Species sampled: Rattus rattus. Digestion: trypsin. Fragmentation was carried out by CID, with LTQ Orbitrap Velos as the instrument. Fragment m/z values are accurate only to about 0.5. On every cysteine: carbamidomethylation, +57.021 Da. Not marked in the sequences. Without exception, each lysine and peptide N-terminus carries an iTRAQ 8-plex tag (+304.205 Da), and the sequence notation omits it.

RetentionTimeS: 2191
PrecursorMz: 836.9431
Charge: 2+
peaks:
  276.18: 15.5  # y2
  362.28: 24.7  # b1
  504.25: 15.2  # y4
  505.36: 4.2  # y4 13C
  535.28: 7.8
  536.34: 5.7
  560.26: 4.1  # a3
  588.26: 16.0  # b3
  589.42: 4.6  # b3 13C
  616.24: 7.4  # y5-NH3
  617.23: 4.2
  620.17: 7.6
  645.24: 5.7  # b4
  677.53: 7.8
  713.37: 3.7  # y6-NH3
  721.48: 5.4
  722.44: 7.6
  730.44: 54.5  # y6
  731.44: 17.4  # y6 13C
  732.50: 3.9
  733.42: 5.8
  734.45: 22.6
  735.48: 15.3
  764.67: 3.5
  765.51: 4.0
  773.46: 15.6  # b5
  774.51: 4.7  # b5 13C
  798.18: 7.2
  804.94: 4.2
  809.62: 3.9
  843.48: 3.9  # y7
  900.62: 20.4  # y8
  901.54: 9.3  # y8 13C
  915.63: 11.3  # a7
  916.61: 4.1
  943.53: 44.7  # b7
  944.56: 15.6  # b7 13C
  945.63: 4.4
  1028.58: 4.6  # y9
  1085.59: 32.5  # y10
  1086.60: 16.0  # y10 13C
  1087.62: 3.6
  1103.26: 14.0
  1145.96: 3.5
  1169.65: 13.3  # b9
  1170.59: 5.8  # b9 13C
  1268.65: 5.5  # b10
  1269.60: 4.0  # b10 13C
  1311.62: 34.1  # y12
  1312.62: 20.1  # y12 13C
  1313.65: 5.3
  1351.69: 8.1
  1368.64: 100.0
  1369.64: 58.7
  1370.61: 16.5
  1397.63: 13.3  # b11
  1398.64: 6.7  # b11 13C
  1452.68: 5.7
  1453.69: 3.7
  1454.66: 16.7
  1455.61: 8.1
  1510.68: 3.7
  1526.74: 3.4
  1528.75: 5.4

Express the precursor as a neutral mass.
Applying (m/z − 1.00728) × 2 yields 1671.872 Da.

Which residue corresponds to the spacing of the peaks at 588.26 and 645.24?
Gap 56.98: glycine (G), residue mass 57.02.

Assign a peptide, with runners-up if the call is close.
GPEGQGLPEVETR
How sure: near certain